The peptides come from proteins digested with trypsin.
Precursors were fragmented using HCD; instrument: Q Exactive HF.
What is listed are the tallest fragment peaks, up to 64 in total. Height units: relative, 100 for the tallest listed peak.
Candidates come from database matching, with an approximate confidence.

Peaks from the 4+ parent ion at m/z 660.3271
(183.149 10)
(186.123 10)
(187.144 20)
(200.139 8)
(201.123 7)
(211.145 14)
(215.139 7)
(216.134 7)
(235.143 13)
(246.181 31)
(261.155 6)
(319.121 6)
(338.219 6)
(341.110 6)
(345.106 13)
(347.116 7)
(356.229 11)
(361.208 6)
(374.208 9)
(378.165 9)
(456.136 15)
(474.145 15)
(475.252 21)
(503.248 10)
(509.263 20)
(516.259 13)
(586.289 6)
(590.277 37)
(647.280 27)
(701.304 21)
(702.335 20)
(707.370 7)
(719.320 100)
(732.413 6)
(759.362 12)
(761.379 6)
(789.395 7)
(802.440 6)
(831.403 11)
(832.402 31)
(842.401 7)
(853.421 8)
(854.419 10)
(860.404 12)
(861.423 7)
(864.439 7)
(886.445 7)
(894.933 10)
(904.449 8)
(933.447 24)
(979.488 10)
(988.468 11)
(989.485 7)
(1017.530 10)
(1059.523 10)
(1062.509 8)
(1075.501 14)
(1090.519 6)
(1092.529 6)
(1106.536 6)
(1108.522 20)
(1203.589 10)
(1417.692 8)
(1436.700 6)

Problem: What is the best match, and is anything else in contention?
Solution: KNIC(+57.02)WGTQSKPLYETIEDNDVK (prob. 99%)

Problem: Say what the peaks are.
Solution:
y2: 246.181
y3: 361.208
y4: 475.252
y5: 590.277
y6: 719.320
y7: 832.402
y8: 933.447
b3: 356.229
b4: 516.259
b5: 702.335
b6: 759.362
b7: 860.404
b8: 988.468
b9: 1075.501
b10: 1203.589
b12^2+: 707.370
b14^2+: 853.421
b21^3+: 831.403
y6-18: 701.304
y12-18: 1417.692
b3-18: 338.219
b7-18: 842.401
b15-18^2+: 894.933
int(PL-28): 183.149
int(TI-28): 187.144
int(PL): 211.145
int(TI): 215.139
int(SK): 216.134
int(C(+57.02)W-28): 319.121
int(DND): 345.106
int(C(+57.02)W): 347.116
int(PLY): 374.208
int(EDND): 474.145
int(PLYE): 503.248